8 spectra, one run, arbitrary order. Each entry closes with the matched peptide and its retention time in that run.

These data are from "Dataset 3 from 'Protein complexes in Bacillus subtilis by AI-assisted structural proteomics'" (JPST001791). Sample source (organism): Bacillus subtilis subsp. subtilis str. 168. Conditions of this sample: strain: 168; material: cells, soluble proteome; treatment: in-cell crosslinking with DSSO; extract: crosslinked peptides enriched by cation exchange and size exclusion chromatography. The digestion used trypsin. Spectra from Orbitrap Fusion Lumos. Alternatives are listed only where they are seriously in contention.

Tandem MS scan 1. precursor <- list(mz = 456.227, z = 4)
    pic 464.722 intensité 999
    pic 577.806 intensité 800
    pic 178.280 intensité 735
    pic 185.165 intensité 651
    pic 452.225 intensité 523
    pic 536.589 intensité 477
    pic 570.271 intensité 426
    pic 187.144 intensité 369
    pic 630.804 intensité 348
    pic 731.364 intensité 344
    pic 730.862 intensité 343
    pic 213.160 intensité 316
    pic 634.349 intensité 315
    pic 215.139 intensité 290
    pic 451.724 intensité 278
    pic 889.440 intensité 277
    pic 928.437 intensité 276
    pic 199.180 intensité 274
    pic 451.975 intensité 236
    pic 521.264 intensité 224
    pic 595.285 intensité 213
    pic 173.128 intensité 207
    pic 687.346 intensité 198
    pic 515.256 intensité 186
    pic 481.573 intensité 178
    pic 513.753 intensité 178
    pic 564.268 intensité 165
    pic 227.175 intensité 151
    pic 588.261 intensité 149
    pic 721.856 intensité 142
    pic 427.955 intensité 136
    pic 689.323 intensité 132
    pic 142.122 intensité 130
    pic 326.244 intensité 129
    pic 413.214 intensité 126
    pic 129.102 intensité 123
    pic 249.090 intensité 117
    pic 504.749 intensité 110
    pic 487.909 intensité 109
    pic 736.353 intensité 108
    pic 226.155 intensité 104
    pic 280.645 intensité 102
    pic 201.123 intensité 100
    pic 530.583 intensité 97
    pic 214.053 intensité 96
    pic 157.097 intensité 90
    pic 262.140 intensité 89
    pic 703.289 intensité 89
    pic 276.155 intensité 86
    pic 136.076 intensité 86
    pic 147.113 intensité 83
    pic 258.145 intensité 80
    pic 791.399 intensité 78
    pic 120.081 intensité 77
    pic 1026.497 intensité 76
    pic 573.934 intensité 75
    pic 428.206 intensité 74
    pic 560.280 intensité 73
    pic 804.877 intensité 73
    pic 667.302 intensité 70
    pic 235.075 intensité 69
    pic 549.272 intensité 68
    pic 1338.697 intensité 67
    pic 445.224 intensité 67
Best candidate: LTM(+15.99)SLAYHSLEFHEK, 99%
Fragment assignments: y1 = 147.113, y2 = 276.155, y3 = 413.214, y4 = 560.280, y4^2 = 280.645, y5 = 689.323, y7 = 889.440, y7^2 = 445.224, y8 = 1026.497, y8^2 = 513.753, y9^2 = 595.285, y10^2 = 630.804, y11^2 = 687.346, y12^2 = 730.862, y13^3 = 536.589, y14^3 = 570.271, y14^4 = 427.955, b2 = 215.139, y1-18 = 129.102, y2-18 = 258.145, y8-18^2 = 504.749, y12-18^2 = 721.856, a2 = 187.144, precursor-18^4 = 451.724, imm(F) = 120.081, imm(Y) = 136.076, y14^4+i = 428.206, precursor-18^4+i = 451.975, y12^2+i = 731.364
RT (min): 23.9

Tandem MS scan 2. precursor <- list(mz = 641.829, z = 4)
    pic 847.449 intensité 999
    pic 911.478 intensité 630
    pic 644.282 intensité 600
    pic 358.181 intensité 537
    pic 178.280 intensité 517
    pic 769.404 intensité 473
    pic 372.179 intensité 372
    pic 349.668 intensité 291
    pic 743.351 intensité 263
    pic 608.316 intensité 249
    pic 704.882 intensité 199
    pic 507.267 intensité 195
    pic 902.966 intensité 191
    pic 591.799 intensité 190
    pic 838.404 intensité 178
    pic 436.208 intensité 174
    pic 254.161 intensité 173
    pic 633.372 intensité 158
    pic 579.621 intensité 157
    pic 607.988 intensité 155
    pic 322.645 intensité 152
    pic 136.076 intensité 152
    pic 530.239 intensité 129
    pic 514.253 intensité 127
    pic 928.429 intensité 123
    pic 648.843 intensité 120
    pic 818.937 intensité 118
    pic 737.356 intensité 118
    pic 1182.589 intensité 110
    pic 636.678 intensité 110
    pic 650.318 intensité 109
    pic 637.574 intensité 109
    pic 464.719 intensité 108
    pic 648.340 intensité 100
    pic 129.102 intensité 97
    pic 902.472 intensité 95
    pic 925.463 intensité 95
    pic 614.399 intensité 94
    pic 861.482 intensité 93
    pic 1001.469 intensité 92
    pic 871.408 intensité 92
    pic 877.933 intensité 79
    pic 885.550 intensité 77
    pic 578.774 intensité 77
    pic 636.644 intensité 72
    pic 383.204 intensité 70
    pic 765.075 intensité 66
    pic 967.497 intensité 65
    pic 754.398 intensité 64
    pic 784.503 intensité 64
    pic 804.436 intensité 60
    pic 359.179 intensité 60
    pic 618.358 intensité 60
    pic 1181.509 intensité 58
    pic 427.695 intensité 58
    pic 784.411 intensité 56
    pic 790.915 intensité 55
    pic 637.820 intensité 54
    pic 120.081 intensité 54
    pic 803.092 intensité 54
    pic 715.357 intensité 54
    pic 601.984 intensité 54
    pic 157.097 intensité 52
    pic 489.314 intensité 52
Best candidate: RPEM(+15.99)NVQGVELLSQYWESVRK, 99%
Fragment assignments: y4 = 489.314, y5 = 618.358, y6 = 804.436, y7 = 967.497, y9 = 1182.589, y9^2 = 591.799, y10^2 = 648.340, y11^2 = 704.882, y12^2 = 769.404, y13^2 = 818.937, y14^2 = 847.449, y15^2 = 911.478, y15^3 = 607.988, b2 = 254.161, b3 = 383.204, b4 = 530.239, b5 = 644.282, b5^2 = 322.645, b6 = 743.351, b6^2 = 372.179, b7 = 871.408, b7^2 = 436.208, b8 = 928.429, b8^2 = 464.719, b9^2 = 514.253, b10^2 = 578.774, y1-18 = 129.102, y15-18^2 = 902.472, y15-17^2 = 902.966, b7-17^2 = 427.695, a6 = 715.357, precursor-17^4 = 637.574, int. GV = 157.097, imm(Y) = 136.076, precursor-17^4+i = 637.820, y10^2+i = 648.843
RT (min): 53.5

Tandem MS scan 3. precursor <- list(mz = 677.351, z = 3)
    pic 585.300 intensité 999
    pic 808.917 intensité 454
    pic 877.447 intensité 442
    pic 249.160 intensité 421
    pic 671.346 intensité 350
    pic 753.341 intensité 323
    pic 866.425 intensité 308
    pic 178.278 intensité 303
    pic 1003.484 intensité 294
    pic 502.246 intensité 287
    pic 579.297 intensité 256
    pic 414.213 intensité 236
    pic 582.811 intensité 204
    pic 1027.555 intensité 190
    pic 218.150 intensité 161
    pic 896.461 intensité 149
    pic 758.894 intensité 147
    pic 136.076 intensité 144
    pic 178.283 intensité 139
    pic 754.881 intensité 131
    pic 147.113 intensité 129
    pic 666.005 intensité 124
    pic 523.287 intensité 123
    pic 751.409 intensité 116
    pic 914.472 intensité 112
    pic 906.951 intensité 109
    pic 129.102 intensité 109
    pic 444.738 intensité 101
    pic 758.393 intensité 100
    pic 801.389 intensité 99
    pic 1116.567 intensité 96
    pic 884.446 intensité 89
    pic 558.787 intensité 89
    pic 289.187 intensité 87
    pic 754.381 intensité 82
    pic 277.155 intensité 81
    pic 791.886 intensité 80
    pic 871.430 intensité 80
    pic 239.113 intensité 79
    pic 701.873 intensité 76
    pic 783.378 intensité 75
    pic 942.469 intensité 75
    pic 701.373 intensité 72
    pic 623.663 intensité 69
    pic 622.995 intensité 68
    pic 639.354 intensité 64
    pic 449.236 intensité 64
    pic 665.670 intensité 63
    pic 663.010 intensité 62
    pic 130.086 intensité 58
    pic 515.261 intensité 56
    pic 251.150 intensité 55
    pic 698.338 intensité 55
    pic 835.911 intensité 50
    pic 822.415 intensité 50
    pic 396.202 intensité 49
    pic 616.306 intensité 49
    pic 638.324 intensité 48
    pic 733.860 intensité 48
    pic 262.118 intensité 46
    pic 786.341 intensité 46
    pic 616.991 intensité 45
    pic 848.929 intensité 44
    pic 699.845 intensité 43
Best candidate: YIHTNATIIHIDDYAAAK, 99%
Fragment assignments: y1 = 147.113, y2 = 218.150, y3 = 289.187, y5 = 523.287, y7 = 753.341, y8 = 866.425, y9 = 1003.484, y9^2 = 502.246, y10 = 1116.567, y10^2 = 558.787, y13^2 = 701.373, y14^2 = 758.393, y15^2 = 808.917, y16^2 = 877.447, y16^3 = 585.300, y17^3 = 622.995, b2 = 277.155, b3 = 414.213, b4 = 515.261, b7 = 801.389, b8 = 914.472, b9 = 1027.555, b10^2 = 582.811, b11^2 = 639.354, b13^2 = 754.381, b14^2 = 835.911, b15^2 = 871.430, b16^2 = 906.951, b17^2 = 942.469, y1-18 = 129.102, y1-17 = 130.086, b3-18 = 396.202, b7-18 = 783.378, b8-18 = 896.461, a2 = 249.160, precursor-18^3 = 671.346, int. HT = 239.113, int. IH = 251.150, imm(Y) = 136.076, y13^2+i = 701.873, b13^2+i = 754.881, y14^2+i = 758.894
RT (min): 30.0

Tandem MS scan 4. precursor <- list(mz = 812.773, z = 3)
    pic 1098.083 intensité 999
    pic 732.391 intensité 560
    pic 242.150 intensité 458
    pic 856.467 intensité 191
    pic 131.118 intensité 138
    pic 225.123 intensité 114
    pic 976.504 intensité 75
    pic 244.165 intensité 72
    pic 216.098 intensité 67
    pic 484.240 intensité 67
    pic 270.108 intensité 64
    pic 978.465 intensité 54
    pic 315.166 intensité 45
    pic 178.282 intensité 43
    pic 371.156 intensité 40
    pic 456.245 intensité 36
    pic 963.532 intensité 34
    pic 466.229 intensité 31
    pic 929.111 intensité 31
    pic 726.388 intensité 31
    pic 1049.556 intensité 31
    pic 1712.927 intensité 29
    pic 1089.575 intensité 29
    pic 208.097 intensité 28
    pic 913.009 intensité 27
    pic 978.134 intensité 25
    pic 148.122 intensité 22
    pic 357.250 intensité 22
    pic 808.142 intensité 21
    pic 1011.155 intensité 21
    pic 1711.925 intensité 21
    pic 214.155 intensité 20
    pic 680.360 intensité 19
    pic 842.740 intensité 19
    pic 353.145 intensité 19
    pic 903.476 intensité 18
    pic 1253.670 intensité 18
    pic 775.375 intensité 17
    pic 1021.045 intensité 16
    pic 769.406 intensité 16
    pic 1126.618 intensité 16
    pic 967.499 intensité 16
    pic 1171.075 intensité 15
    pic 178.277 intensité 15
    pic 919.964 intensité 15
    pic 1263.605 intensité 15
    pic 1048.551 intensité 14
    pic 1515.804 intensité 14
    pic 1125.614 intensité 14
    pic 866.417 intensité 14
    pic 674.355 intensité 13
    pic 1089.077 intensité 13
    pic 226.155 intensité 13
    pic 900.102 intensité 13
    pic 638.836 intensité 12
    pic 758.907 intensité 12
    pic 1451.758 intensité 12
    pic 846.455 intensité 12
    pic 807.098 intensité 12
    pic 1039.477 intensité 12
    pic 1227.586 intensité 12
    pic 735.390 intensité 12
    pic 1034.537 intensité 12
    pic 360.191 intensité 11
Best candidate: LQPGDTLPVYVQHNQNFKLPK, 99%
Fragment assignments: y2 = 244.165, y3 = 357.250, y9 = 1125.614, y10 = 1253.670, y12 = 1515.804, y14 = 1711.925, y14^2 = 856.467, y15^2 = 913.009, y16^2 = 963.532, y17^2 = 1021.045, y18^2 = 1049.556, y19^2 = 1098.083, y19^3 = 732.391, b2 = 242.150, y2-18 = 226.155, y19-18^2 = 1089.077, y19-17^2 = 1089.575, b2-17 = 225.123, a2 = 214.155, precursor-17^3 = 807.098, int. PGD = 270.108, int. PVY = 360.191, int. PGDT = 371.156, int. PGDTL = 484.240, y9+i = 1126.618, y14+i = 1712.927
RT (min): 39.5

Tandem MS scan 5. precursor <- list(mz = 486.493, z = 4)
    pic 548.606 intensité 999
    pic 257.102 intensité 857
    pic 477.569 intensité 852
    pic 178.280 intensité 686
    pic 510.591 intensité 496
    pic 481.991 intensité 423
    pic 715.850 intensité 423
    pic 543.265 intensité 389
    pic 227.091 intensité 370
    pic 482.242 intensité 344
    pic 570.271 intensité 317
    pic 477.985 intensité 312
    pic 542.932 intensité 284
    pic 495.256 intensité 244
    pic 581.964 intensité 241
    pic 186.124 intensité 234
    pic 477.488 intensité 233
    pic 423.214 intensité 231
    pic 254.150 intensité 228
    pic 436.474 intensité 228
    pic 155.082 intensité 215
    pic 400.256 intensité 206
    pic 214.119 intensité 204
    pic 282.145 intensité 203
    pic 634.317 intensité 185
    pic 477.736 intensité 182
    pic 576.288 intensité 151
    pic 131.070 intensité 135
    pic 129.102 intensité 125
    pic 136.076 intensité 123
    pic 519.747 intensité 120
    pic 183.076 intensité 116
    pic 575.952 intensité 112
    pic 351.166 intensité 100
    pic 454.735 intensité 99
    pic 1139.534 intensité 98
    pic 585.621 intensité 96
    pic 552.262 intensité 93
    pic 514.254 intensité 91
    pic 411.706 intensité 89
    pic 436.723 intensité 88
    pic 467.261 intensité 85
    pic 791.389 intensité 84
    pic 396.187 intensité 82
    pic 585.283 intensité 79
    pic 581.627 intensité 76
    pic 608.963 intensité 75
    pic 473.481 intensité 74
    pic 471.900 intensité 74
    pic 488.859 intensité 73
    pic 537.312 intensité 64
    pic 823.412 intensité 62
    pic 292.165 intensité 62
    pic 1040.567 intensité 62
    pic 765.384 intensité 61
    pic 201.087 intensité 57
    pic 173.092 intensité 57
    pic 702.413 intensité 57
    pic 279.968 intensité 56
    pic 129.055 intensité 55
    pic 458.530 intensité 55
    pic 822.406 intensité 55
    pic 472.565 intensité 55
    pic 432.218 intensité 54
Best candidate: EAVNVYKTDEQEHPGVK, 99%
Fragment assignments: y4 = 400.256, y5 = 537.312, y9^2 = 519.747, y10 = 1139.534, y10^2 = 570.271, y11^2 = 634.317, y11^3 = 423.214, y12^2 = 715.850, y12^3 = 477.569, y13^2 = 765.384, y13^3 = 510.591, y14^2 = 822.406, y14^3 = 548.606, y14^4 = 411.706, y15^3 = 581.627, y15^4 = 436.474, b2 = 201.087, y1-18 = 129.102, b2-18 = 183.076, b3-18 = 282.145, b4-18 = 396.187, b5-18 = 495.256, a2 = 173.092, precursor-18^4 = 481.991, precursor-17^4 = 482.242, int. PG = 155.082, int. VN-28 = 186.124, int. VN = 214.119, int. PGV = 254.150, int. YK = 292.165, imm(Y) = 136.076, y15^4+i = 436.723
RT (min): 16.5

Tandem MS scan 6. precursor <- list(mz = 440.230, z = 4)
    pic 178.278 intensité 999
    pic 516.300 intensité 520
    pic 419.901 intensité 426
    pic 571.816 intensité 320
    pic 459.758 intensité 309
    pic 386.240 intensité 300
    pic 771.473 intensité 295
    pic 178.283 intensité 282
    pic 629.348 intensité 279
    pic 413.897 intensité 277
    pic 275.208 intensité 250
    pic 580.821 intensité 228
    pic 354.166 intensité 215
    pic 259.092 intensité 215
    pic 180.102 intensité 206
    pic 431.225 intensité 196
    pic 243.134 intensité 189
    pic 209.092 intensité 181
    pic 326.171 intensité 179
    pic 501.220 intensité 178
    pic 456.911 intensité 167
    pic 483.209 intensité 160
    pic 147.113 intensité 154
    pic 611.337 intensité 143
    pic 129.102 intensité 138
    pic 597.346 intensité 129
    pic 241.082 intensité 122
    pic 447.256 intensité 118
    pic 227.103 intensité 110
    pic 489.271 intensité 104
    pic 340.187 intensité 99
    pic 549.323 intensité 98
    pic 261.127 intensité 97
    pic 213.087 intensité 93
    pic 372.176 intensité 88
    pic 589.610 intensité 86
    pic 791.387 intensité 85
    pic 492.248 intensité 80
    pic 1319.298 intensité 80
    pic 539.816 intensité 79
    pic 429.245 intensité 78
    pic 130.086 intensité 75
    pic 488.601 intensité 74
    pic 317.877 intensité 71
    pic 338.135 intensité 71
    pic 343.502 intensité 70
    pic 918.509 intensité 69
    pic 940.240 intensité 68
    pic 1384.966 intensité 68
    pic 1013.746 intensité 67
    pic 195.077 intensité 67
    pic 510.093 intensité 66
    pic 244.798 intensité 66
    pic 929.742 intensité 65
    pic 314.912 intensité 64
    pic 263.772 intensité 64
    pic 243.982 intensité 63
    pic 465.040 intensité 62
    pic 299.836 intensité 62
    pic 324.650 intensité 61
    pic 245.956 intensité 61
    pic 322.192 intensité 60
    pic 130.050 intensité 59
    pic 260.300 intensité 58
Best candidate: EEIEPEIM(+15.99)PVKGDKK, 99%
Fragment assignments: y1 = 147.113, y2 = 275.208, y4 = 447.256, y7 = 771.473, y7^2 = 386.240, y8 = 918.509, y8^2 = 459.758, y9^2 = 516.300, y10^2 = 580.821, y11^2 = 629.348, y11^3 = 419.901, b2 = 259.092, b3 = 372.176, b4 = 501.220, y1-18 = 129.102, y1-17 = 130.086, y4-18 = 429.245, y10-18^2 = 571.816, y11-64^2 = 597.346, b2-18 = 241.082, b3-18 = 354.166, b4-18 = 483.209, int. EP-18 = 209.092, int. EP = 227.103, int. EI = 243.134, int. IM(+15.99) = 261.127, int. IEP = 340.187
RT (min): 17.6

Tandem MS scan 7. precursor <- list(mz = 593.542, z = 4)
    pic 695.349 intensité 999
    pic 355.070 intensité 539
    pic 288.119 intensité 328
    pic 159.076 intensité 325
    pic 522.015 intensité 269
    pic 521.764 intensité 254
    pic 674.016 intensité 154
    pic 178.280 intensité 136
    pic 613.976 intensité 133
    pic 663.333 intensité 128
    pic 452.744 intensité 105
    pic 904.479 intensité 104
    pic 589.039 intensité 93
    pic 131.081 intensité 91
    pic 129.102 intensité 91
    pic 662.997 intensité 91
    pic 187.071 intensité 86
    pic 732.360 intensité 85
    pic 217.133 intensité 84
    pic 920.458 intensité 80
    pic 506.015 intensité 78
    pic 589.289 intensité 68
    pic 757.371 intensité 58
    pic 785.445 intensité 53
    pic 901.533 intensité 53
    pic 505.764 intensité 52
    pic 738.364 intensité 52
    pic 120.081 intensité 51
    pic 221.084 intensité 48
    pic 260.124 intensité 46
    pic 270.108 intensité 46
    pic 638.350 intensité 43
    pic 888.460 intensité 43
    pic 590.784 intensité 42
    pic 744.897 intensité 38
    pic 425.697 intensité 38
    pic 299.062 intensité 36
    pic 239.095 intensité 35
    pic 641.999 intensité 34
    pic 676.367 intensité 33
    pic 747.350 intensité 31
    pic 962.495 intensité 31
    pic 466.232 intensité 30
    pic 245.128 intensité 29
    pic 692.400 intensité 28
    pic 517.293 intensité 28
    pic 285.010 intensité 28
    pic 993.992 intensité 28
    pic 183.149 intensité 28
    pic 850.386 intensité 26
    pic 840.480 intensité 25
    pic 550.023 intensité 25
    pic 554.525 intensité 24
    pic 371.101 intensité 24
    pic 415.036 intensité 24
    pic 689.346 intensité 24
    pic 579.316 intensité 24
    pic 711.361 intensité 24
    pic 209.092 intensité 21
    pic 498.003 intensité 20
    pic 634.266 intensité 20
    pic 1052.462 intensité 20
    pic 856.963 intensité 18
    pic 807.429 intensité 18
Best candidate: TGEPFGFM(+15.99)HYGVKPDIITM(+15.99)AK, 99%
Fragment assignments: y4 = 466.232, y5 = 579.316, y6 = 692.400, y7 = 807.429, y8 = 904.479, y8^2 = 452.744, y12^2 = 676.367, y13^2 = 744.897, y16^2 = 920.458, y16^3 = 613.976, y17^2 = 993.992, y17^3 = 662.997, y18^3 = 695.349, y18^4 = 521.764, y19^3 = 738.364, y20^3 = 757.371, b2 = 159.076, b3 = 288.119, y1-18 = 129.102, y8-64 = 840.480, y16-64^2 = 888.460, b3-18 = 270.108, a2 = 131.081, a3 = 260.124, precursor-18^4 = 589.039, precursor-17^4 = 589.289, int. GE = 187.071, int. PF-28 = 217.133, int. PF = 245.128, imm(F) = 120.081, y18^4+i = 522.015, y17^3+i = 663.333
RT (min): 40.0

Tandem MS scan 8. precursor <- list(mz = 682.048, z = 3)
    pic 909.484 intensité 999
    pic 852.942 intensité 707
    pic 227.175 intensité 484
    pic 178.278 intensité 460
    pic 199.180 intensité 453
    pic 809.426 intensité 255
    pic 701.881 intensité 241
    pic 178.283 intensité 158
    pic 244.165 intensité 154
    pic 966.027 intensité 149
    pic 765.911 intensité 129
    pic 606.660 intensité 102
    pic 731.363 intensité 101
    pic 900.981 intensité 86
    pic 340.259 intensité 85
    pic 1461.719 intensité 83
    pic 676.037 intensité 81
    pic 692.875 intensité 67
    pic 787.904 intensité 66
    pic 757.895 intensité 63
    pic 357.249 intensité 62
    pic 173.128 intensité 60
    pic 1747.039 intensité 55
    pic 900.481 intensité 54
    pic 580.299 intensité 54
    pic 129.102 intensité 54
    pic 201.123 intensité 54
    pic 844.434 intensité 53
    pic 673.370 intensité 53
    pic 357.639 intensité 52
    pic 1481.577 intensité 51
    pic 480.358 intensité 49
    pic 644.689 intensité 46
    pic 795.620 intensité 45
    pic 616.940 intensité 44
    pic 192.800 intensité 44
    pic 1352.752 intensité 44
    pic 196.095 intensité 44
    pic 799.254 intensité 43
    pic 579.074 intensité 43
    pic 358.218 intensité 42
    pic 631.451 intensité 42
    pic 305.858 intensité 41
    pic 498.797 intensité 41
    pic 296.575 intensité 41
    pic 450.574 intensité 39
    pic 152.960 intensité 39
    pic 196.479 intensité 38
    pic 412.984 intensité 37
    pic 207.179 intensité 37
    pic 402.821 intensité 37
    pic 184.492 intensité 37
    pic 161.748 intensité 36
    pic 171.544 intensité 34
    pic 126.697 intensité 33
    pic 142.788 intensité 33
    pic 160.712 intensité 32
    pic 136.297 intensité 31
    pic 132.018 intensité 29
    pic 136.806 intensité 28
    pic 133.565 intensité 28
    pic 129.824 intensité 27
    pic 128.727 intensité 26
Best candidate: ILISSQGGANPLNRHELPK, 99%
Fragment assignments: y2 = 244.165, y3 = 357.249, y12^2 = 673.370, y13^2 = 701.881, y14^2 = 765.911, y15^2 = 809.426, y16^2 = 852.942, y17^2 = 909.484, y17^3 = 606.660, y18^2 = 966.027, b2 = 227.175, b3 = 340.259, b17^2 = 900.981, y1-18 = 129.102, y13-18^2 = 692.875, y17-18^2 = 900.481, a2 = 199.180, precursor-18^3 = 676.037, int. IS-28 = 173.128, int. IS = 201.123
RT (min): 23.9